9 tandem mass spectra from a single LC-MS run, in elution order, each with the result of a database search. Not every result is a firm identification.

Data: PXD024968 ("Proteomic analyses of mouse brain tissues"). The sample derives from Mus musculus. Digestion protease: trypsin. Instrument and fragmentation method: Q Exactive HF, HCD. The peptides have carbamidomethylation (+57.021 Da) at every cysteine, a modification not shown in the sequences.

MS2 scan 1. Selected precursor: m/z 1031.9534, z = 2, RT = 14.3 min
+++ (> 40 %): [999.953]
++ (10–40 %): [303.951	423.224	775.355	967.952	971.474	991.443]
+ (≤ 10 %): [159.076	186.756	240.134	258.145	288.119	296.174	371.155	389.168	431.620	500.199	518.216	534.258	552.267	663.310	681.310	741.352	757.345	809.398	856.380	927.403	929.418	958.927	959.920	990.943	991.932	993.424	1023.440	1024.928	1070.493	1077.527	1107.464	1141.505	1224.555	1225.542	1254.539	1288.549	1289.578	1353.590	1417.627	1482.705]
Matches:
* SAETEKEM[Oxidation]ANM[Oxidation]KEEFEK, 0.99
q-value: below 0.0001 | Order taken from the database: S1-A2, K6-E7, F15-K17
Marked peaks: b2 at 159.076, y2-H2O at 258.145, b3 at 288.119, b4-H2O at 371.155, b4 at 389.168, y3 at 423.224, b5-H2O at 500.199, b5 at 518.216, y4-H2O at 534.258, y4 at 552.267, y5-H2O at 663.310, y5 at 681.310, b7-H2O at 757.345, b7 at 775.355, y6 at 809.398, b9-CH4SO at 929.418, b9 at 993.424, prec-CH4SO 2+ at 999.953, prec-NH3 2+ at 1023.440, y8 at 1070.493, y9-CH4SO at 1077.527, b10 at 1107.464, y9 at 1141.505, y10-CH4SO at 1224.555, y10 at 1288.549

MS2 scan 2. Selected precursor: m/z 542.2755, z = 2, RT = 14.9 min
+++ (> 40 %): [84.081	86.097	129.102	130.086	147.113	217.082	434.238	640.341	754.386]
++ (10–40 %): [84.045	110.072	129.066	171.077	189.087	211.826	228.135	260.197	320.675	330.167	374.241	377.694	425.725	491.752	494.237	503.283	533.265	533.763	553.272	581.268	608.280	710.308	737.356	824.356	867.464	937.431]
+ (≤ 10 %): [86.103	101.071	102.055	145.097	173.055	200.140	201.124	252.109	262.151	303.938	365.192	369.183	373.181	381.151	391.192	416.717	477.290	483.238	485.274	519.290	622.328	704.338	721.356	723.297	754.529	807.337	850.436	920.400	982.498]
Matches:
* TDLNHENLK, 0.99
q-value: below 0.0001 | Order taken from the database: none
Marked peaks: imm E-H2O at 84.045, imm K-NH3 at 84.081, imm L/I at 86.097, imm E at 102.055, imm H at 110.072, y1-H2O at 129.102, y1-NH3 at 130.086, y1 at 147.113, a2 at 189.087, internal LN-CO at 200.140, b2 at 217.082, internal LN at 228.135, internal NH at 252.109, y2 at 260.197, y5 2+ at 320.675, b3 at 330.167, internal LNH at 365.192, y6-NH3 2+ at 369.183, y3 at 374.241, y6 2+ at 377.694, internal NHE at 381.151, y7-NH3 2+ at 425.725, y7 2+ at 434.238, y8-NH3 2+ at 483.238, y4-H2O at 485.274, y8 2+ at 491.752, internal LNHE at 494.237, y4 at 503.283, prec-H2O 2+ at 533.265, prec-NH3 2+ at 533.763, a5 at 553.272, b5 at 581.268, y5-H2O at 622.328, y5 at 640.341, b6 at 710.308, y6-NH3 at 737.356, y6 at 754.386, b7 at 824.356, y7-NH3 at 850.436, y7 at 867.464, b8 at 937.431, y8 at 982.498

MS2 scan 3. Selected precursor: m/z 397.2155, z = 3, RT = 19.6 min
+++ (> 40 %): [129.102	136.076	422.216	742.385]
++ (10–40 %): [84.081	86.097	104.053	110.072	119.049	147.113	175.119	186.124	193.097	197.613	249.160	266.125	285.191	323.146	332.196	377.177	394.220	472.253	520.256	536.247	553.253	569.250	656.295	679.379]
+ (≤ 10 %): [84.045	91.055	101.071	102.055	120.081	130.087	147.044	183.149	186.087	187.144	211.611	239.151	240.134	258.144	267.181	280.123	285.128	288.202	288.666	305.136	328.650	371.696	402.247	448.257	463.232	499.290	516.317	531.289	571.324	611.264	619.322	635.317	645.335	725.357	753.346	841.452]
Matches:
* YGKVPNENIR, 0.99
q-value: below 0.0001 | Order taken from the database: Y1-K3
Marked peaks: imm E-H2O at 84.045, imm K-NH3 at 84.081, imm L/I at 86.097, imm E at 102.055, imm Y at 136.076, y1 at 175.119, a2 at 193.097, internal GKV at 285.191, y2 at 288.202, y6 2+ at 371.696, y3 at 402.247, b4 at 448.257, y4 at 531.289, y5 at 645.335, y6-NH3 at 725.357, y6 at 742.385, y7 at 841.452

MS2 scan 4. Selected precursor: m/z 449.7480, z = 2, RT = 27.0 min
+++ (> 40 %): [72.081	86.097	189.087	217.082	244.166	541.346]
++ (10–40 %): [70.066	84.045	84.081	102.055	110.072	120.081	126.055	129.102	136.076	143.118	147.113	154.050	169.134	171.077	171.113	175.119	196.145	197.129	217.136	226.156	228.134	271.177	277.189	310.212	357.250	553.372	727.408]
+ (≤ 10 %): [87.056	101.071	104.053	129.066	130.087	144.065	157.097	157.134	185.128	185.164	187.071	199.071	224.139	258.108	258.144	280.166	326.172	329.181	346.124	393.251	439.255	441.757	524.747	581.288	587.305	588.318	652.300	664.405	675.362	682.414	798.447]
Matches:
* SEEPVIPK, 0.99
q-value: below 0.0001 | Order taken from the database: S1-E2, P4-V5
Marked peaks: imm P at 70.066, imm V at 72.081, imm E-H2O at 84.045, imm K-NH3 at 84.081, imm L/I at 86.097, imm E at 102.055, y1-H2O at 129.102, y1-NH3 at 130.087, y1 at 147.113, internal PV-CO at 169.134, a2 at 189.087, internal PV at 197.129, b2-H2O at 199.071, b2 at 217.082, y2-H2O at 226.156, y2 at 244.166, y5 2+ at 277.189, internal PVI at 310.212, internal EPV at 326.172, b3 at 346.124, y3 at 357.250, internal EPVI at 439.255, y5 at 553.372, y6-H2O at 664.405, y6 at 682.414

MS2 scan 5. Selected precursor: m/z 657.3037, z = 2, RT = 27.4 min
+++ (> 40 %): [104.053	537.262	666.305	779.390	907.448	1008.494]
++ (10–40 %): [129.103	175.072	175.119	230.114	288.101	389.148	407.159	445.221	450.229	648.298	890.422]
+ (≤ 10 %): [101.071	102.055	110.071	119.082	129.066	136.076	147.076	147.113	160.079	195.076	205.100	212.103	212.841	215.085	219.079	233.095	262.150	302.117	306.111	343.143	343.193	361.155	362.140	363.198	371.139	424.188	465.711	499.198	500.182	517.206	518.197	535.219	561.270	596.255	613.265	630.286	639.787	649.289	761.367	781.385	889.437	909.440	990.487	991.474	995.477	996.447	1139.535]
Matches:
* SSMTQLESSTSR, 0.99
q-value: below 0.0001 | Order taken from the database: none
Marked peaks: imm Q at 101.071, imm E at 102.055, imm M at 104.053, a2 at 147.076, b2 at 175.072, y1 at 175.119, internal MT-CO at 205.100, internal TQ-H2O at 212.103, internal MT-H2O at 215.085, internal SM at 219.079, internal TQ at 230.114, internal MT at 233.095, y2 at 262.150, b3-H2O at 288.101, b3 at 306.111, internal MTQ-H2O at 343.143, internal MTQ at 361.155, y3 at 363.198, b4-H2O at 389.148, b4 at 407.159, y8-H2O 2+ at 445.221, y4 at 450.229, b5-H2O at 517.206, b5 at 535.219, y5 at 537.262, y10-H2O 2+ at 561.270, b6-H2O at 630.286, b6 at 648.298, y6 at 666.305, y7 at 779.390, y8-H2O at 889.437, y8-NH3 at 890.422, y8 at 907.448, y9-H2O at 990.487, y9-NH3 at 991.474, y9 at 1008.494, y10 at 1139.535

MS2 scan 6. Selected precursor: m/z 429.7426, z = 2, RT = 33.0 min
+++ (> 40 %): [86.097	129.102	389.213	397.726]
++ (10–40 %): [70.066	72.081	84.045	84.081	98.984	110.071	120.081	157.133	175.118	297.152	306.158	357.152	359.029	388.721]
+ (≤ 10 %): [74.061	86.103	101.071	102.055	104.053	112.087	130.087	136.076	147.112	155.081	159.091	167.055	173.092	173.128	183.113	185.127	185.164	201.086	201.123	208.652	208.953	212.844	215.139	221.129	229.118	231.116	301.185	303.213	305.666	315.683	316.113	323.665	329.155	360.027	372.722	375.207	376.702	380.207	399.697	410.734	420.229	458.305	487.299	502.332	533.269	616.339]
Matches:
* KNEQALR, 0.65
* something else, 0.35
Marked peaks: imm E-H2O at 84.045, imm K-NH3 at 84.081, imm L/I at 86.097, imm Q at 101.071, imm E at 102.055, imm R-NH3 at 112.087, y1 at 175.118, y4 at 487.299, y5 at 616.339

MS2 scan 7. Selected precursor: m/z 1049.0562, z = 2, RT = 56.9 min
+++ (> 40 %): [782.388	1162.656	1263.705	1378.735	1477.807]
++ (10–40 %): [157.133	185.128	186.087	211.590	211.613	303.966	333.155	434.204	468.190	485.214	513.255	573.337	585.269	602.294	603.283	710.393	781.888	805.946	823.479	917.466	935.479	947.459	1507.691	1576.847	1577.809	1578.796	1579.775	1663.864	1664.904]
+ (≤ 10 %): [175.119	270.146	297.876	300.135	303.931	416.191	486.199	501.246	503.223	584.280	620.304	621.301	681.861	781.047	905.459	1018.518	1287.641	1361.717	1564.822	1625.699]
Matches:
* ANFTSVVDTPEIIHAQQVK, 0.99
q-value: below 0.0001 | Order taken from the database: A1-N2, S5-V6, P10-I12, A15-K19
Marked peaks: b2 at 186.087, b3 at 333.155, b4-H2O at 416.191, b4 at 434.204, b5-H2O at 503.223, y5 at 573.337, b6-H2O at 602.294, b6-NH3 at 603.283, b6 at 620.304, y6 at 710.393, y7 at 823.479, b17-H2O 2+ at 917.466, y10 at 1162.656, y11 at 1263.705, y12-NH3 at 1361.717, y12 at 1378.735, y13 at 1477.807, b15-H2O at 1577.809, b15-NH3 at 1578.796

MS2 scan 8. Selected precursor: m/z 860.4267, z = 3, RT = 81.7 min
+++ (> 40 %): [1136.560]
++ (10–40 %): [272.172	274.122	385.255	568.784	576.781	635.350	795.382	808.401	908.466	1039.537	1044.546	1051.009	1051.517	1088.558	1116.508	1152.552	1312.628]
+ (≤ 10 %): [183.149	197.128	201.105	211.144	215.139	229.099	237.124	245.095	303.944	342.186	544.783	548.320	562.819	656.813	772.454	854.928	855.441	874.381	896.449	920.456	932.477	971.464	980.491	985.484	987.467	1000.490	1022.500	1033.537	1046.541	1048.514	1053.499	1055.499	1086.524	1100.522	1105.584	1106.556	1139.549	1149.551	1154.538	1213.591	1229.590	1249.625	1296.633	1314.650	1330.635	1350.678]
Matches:
* YTEM[Oxidation]PHVIEITLPMLCSYLPR, 0.99
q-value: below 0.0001 | Order taken from the database: Y1-V7, P13-M14, P20-R21
Marked peaks: internal LP-CO at 183.149, internal IT-H2O at 197.128, internal PM-CO at 201.105, internal LP at 211.144, internal IT at 215.139, internal PM at 229.099, a2 at 237.124, internal M[Oxidation]P at 245.095, y2 at 272.172, internal LC at 274.122, internal LPM at 342.186, y3 at 385.255, y4 at 548.320, y9 2+ at 568.784, y5 at 635.350, b11-H2O 2+ at 656.813, y6 at 795.382, b7 at 874.381, y7 at 908.466, b8 at 987.467, b9 at 1116.508, y9 at 1136.560, b10 at 1229.590, b11-H2O at 1312.628, b11 at 1330.635, y11 at 1350.678

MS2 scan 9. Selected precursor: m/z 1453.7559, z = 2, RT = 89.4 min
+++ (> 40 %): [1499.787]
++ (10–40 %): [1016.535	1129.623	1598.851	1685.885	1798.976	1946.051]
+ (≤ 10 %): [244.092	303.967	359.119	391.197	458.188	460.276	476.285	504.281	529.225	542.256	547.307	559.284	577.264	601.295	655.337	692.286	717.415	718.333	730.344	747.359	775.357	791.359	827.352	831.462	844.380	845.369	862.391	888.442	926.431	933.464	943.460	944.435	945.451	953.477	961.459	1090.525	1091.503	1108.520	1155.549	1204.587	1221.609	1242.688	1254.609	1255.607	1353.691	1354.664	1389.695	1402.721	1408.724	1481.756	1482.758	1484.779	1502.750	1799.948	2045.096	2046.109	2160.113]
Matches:
* GLYGINEDVFLSVPCILGQNGISDVVK, 0.99
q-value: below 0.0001 | Order taken from the database: G1-G4, N6-E7, G18-Q19, G21-I22, D24-K27
Marked peaks: internal NE at 244.092, internal NED at 359.119, b4 at 391.197, internal NEDV at 458.188, y4 at 460.276, a5 at 476.285, b5 at 504.281, y5 at 547.307, b6-NH3 at 601.295, y7 at 717.415, b7-NH3 at 730.344, b7 at 747.359, y8 at 831.462, b8-H2O at 844.380, b8-NH3 at 845.369, b8 at 862.391, a9 at 933.464, b9-H2O at 943.460, b9-NH3 at 944.435, b9 at 961.459, y10 at 1016.535, b10-H2O at 1090.525, b10-NH3 at 1091.503, b10 at 1108.520, y11 at 1129.623, b11-NH3 at 1204.587, b11 at 1221.609, y12 at 1242.688, b13-H2O at 1389.695, y13 at 1402.721, y14-H2O at 1481.756, y14-NH3 at 1482.758, y14 at 1499.787, y15 at 1598.851, y16 at 1685.885, y17 at 1798.976, y18 at 1946.051, y19 at 2045.096, y19 isotope at 2046.109, y20 at 2160.113